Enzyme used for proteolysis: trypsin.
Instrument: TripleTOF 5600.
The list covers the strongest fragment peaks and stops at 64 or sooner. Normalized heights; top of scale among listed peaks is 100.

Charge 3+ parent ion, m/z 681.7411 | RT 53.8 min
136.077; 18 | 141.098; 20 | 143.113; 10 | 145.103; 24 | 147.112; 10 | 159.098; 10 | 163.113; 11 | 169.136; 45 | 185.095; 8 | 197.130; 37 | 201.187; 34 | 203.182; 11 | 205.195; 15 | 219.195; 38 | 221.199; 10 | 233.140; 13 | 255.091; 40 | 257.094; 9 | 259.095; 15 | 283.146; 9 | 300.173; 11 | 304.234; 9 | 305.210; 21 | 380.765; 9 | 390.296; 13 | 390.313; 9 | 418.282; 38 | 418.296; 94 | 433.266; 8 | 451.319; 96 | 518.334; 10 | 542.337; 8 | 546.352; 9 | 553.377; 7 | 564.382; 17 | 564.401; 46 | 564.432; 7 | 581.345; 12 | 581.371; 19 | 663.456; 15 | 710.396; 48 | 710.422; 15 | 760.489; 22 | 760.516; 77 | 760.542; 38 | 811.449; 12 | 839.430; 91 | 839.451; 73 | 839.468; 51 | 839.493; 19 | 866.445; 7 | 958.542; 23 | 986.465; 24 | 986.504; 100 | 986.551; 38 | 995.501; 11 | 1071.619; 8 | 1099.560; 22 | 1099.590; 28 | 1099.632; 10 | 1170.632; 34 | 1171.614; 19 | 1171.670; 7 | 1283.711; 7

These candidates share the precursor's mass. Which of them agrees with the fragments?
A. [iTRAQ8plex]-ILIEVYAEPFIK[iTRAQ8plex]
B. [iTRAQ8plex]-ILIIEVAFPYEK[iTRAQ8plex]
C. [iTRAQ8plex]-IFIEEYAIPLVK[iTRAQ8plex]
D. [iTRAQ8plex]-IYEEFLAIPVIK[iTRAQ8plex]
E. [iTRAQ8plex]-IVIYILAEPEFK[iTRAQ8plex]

D, i.e. [iTRAQ8plex]-IYEEFLAIPVIK[iTRAQ8plex]. In terms of matched b and y ions, the counts are 4 for A, 2 for B, 7 for C, 12 for D and 2 for E.

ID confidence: secure, 99%
Interpreted peaks: {"986.504": "b5+", "451.319": "y1+", "418.296": "b1+", "760.516": "y4+", "839.451": "b4+", "710.396": "b3+", "564.401": "y2+", "197.130": "internal PV", "1170.632": "b7+", "1099.590": "b6+", "305.210": "cleaved tag", "581.371": "b2+", "136.077": "Imm-Y", "390.296": "a1+", "811.449": "a4+", "380.765": "y4++", "1283.711": "b8+"}